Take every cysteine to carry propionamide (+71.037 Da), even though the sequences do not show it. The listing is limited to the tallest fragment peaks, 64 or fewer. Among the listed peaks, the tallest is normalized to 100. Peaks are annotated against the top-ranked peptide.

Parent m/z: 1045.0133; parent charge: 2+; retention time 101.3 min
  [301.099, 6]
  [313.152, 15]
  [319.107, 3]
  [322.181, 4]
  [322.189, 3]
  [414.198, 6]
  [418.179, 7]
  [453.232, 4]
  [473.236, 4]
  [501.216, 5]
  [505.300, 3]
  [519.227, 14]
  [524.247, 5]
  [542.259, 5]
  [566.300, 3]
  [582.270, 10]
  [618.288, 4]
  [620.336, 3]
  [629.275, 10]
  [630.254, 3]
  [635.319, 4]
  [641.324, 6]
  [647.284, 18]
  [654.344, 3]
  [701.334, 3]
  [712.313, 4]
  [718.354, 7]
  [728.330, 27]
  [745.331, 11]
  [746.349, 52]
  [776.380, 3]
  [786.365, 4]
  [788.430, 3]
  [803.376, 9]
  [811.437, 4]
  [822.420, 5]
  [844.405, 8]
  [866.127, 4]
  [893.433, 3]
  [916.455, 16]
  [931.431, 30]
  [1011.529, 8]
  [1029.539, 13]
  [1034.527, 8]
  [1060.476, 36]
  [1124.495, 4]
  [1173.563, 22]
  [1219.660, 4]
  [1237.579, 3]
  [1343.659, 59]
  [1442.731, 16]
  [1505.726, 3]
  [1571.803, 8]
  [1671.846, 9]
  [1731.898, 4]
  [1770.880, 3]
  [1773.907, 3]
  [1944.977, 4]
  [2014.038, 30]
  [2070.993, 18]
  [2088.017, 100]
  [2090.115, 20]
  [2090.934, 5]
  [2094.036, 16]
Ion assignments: 322.189 [y(2) +FR]; 453.232 [y(3) +M]; 582.270 [y(4) +E]; 745.331 [y(5) +Y]; 844.405 [y(6) +V]; 931.431 [y(7) +S]; 1060.476 [y(8) +E]; 1173.563 [y(9) +L]; 1343.659 [y(11) +GL]; 1442.731 [y(12) +V]; 1671.846 [y(14) +TQ]; 1770.880 [y(15) +V]; 1944.977 [y(16) +C]; 319.107 [b(3) +GSC]; 418.179 [b(4) +V]; 519.227 [b(5) +T]; 647.284 [b(6) +Q]; 746.349 [b(7) +V]; 803.376 [b(8) +G]; 916.455 [b(9) +L]; 1029.539 [b(10) +L]; 635.319 [y(10)-NH3++]; 301.099 [b(3)-H2O]; 501.216 [b(5)-H2O]; 629.275 [b(6)-H2O]; 630.254 [b(6)-NH3]; 728.330 [b(7)-H2O]; 1011.529 [b(10)-H2O]; 718.354 [a(7)]
Assignment: GSCVTQVGLLESVYEMFR, confident, 99%
Monoisotopic mass: 2088.0020 Da; Error: +4.8 ppm; Explained intensity: 57%; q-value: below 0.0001; Residues whose order the peaks leave open: G1-S2, F17-R18

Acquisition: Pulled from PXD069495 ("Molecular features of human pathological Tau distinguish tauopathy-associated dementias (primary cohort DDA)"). Species sampled: Homo sapiens. Sample details: material: cerebral cortex; clinical group: chronic traumatic encephalopathy; extract: sarkosyl-insoluble fraction. Digestion: trypsin. Tandem mass spectra were obtained on timsTOF Pro.